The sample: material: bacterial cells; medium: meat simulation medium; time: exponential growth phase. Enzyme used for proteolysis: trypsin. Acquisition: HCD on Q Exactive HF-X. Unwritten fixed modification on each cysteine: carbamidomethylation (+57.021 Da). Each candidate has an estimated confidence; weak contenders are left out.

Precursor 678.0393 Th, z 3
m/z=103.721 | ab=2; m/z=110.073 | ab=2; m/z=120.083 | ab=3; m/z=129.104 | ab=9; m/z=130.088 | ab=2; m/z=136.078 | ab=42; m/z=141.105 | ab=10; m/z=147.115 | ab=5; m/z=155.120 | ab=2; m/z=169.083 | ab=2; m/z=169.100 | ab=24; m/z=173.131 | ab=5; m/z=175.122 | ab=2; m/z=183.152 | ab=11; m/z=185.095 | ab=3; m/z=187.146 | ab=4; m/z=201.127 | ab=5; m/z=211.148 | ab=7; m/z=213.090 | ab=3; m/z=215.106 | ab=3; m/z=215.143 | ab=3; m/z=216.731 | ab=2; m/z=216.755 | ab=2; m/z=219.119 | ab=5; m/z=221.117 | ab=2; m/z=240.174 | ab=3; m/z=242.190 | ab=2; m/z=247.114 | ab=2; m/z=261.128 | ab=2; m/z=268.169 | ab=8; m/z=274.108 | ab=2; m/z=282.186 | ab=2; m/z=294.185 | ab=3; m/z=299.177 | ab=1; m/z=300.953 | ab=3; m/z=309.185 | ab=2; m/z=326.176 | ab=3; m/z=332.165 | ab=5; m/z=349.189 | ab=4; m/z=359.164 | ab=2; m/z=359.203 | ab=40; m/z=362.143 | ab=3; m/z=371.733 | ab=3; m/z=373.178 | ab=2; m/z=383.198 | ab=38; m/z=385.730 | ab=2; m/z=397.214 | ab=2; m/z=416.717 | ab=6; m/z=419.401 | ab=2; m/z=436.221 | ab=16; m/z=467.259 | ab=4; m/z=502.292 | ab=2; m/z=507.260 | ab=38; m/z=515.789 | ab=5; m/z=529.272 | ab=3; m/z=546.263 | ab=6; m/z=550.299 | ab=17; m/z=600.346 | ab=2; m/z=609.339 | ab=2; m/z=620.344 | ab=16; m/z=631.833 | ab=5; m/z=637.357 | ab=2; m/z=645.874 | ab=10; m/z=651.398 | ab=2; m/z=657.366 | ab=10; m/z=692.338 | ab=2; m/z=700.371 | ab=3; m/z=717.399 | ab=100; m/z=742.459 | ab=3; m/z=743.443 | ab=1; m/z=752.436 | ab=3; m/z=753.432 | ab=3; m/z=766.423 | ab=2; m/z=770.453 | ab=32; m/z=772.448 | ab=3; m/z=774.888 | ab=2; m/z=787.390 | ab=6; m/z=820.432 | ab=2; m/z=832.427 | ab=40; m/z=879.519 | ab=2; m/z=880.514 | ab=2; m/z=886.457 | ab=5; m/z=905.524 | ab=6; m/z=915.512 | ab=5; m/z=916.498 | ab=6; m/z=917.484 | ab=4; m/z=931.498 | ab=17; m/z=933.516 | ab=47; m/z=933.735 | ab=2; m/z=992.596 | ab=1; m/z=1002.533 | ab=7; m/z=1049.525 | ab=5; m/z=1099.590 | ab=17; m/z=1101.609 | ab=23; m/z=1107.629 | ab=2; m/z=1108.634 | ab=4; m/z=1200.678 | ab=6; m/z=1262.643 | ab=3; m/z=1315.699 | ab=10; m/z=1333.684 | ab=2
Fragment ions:
717.399 → y(7)
933.516 → b(8)
136.078 → immonium Y
832.427 → y(8)
359.203 → y(7)++
507.260 → y(5)
383.198 → internal PAVD
770.453 → b(7)
169.100 → internal PA
1101.609 → b(10)
1099.590 → y(11)
931.498 → y(9)
550.299 → y(11)++
436.221 → y(4)
620.344 → y(6)
183.152 → internal PL-CO
657.366 → b(6)
1315.699 → b(12)
141.105 → internal PA-CO
268.169 → internal PAV
1002.533 → y(10)
211.148 → internal PL
916.498 → b(8)-NH3
416.717 → y(8)++
1200.678 → b(11)
905.524 → a(8)
515.789 → b(9)++
631.833 → y(12)++
332.165 → y(3)-NH3
915.512 → b(8)-H2O
187.146 → internal LT-CO
467.259 → b(8)++
349.189 → y(3)
742.459 → a(7)
700.371 → y(7)-NH3
215.143 → internal LT
753.432 → b(7)-NH3
213.090 → internal DP
752.436 → b(7)-H2O
185.095 → internal DP-CO
326.176 → internal DPL
215.106 → internal VD
282.186 → internal PLA
175.122 → y(1)
600.346 → b(5)
397.214 → internal DPLA
385.730 → b(7)++
359.164 → internal TEQ
242.190 → b(2)
261.128 → internal YP
299.177 → internal QGI
Putative IDs:
1. KLTEQGIYPAVDPLASSSR (firm, 99%)
Mods: none
Theoretical neutral mass: 2031.0637 Da
Matched intensity: 82%
Backbone bonds with an ion: 14 of 18
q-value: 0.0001
Organism: Brochothrix thermosphacta
Measured neutral mass: 2031.096 Da
Likely interfering peptide: VTGDLSQANVYVSVMGHEK, 3+, precursor 678.68. Ions: y(1) 147.115, b(2) 201.127, b(4) 373.178, y(7) 787.390, y(8) 886.457, y(9) 1049.525, y(11) 1262.643, y(12) 1333.684